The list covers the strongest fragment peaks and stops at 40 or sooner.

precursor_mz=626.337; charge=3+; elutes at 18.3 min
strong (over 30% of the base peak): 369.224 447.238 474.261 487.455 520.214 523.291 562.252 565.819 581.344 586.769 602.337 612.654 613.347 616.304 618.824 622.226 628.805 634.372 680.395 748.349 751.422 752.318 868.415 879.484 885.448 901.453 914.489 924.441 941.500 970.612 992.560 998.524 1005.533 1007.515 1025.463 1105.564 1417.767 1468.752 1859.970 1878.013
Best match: VLRENADSLQASLRPHA
Certainty: fairly high
Other candidates: none found
Monoisotopic mass: 1875.9915 Da; Bonds covered: 4 of 16; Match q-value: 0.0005; Protein match: Apolipoprotein A-IV (APOA4, P06727); Location: 167-183; Observed mass: 1875.989 Da; Cleavage: one end was not made by the enzyme
Peak assignments: 680.395 is y6, 751.422 is y7, 868.415 is b8-NH3, 879.484 is y8, 885.448 is b8, 992.560 is y9, 998.524 is b9

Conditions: The analysed material came from Homo sapiens. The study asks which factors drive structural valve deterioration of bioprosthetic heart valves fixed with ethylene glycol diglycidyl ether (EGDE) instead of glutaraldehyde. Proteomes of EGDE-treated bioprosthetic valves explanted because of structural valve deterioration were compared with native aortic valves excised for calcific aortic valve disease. Proteolysis: trypsin. MS used: maXis.